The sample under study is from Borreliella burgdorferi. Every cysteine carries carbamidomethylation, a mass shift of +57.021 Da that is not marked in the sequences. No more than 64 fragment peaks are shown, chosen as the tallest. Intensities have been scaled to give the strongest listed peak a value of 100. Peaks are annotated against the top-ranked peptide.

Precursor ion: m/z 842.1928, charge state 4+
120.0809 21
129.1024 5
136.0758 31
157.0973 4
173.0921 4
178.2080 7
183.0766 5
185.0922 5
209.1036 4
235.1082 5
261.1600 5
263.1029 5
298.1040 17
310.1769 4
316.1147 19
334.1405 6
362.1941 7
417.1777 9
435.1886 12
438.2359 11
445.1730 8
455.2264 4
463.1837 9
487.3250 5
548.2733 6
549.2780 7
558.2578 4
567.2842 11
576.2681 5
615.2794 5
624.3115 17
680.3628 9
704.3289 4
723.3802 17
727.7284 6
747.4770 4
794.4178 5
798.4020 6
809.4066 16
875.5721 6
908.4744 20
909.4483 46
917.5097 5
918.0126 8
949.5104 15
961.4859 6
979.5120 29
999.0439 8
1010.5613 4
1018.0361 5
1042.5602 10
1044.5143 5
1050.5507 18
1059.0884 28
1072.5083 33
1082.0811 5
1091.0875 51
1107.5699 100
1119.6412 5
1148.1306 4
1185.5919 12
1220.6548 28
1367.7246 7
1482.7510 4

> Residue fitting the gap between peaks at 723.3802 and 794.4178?
Peak-to-peak difference 71.0376; matches alanine (A), residue mass 71.0371.

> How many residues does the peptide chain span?
It contains 32 residues.

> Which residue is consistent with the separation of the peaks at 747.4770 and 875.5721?
Here the gap is 128.0951, a match for lysine (K) with its residue mass of 128.0950.

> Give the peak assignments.
y5+: 487.3250
y7+: 747.4770
y8+: 875.5721
y10+: 1119.6412
y17++: 949.5104
y18++: 999.0439
y19++: 1042.5602
y20++: 1091.0875
y20+++: 727.7284
b2+: 209.1036
b6+: 567.2842
b7+: 624.3115
b8+: 723.3802
b8++: 362.1941
b9+: 794.4178
b10+: 909.4483
b10++: 455.2264
b11+: 1072.5083
b12+: 1185.5919
y1-H2O+: 129.1024
y17-CH4SO++: 917.5097
y19-CH4SO++: 1010.5613
y20-CH4SO++: 1059.0884
y20-H2O++: 1082.0811
y22-NH3++: 1220.6548
b6-H2O+: 549.2780
a11+: 1044.5143
internal VG: 157.0973
internal PS: 185.0922
internal FL: 261.1600
imm F: 120.0809
imm Y: 136.0758
y17-CH4SO++ 13C: 918.0126

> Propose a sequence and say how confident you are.
1) AHASTVGVADYLPSVGGFLM[Oxidation]EKEDKFLGGILK [0.99]

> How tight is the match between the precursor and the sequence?
That is an error of +1.3 ppm, since the calculated m/z is 842.1917.